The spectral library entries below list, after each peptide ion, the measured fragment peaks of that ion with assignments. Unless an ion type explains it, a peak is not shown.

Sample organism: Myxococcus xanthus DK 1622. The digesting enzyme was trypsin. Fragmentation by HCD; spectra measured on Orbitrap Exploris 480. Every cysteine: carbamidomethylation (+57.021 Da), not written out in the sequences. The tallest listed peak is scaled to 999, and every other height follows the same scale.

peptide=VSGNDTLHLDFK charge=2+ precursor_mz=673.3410
251.149 79 int. LH
277.155 105 y2-NH3
294.182 875 y2
366.177 107 int. HLD
374.134 91 int. SGND
409.210 171 y3
522.289 208 y4
580.295 350 y10^2+
615.298 113 y11-NH3^2+
623.815 999 y11^2+
659.352 314 y5
664.836 226 p-NH3^2+
772.440 192 y6
796.396 73 a8
824.395 86 b8
873.484 231 y7
988.507 220 y8
1034.500 92 b10-H2O
1052.496 311 b10
1102.548 80 y9
1159.571 427 y10
1246.614 437 y11
Assignment confidence: confident, 99%